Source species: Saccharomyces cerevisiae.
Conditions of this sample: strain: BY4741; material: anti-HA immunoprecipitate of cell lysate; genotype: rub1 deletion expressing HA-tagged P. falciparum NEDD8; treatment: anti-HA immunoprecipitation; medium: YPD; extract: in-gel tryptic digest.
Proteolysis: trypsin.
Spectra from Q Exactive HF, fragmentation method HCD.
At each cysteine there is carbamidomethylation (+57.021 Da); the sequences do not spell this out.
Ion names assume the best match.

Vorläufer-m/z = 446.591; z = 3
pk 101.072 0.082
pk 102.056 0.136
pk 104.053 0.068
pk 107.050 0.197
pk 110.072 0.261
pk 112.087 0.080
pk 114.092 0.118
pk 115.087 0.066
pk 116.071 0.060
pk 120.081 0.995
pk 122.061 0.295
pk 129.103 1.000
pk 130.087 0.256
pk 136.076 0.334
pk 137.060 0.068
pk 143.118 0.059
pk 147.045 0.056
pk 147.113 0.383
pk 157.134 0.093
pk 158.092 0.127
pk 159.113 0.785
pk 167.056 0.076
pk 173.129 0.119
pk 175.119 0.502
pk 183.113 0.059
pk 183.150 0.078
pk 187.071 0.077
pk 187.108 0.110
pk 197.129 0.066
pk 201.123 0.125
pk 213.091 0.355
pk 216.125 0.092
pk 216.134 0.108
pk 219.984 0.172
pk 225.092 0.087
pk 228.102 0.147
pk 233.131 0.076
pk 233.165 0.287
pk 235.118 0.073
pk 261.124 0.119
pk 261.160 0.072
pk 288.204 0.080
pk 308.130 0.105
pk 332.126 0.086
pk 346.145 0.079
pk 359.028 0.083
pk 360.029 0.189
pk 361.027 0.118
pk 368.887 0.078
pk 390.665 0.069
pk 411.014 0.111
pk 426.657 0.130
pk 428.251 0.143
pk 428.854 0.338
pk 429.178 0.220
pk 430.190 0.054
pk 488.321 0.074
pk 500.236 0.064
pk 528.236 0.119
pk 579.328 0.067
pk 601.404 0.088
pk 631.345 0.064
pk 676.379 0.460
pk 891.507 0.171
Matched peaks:
175.119 y1
579.328 y4
676.379 y5
891.507 y7
187.108 b2
158.092 y1-NH3
159.113 a2
101.072 Q immonium
112.087 R-NH3 immonium
120.081 F immonium
136.076 Y immonium
First choice: SVFISKPYIQR
Probability correct: 0.99
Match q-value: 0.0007
From protein: E3 ubiquitin-protein ligase TOM1 (TOM1, Q03280)
Protein's organism: Saccharomyces cerevisiae
Observed mass: 1336.751 Da
Residues the ladder does not order: S1-V2, F3-I4, S5-K6, Y8-Q10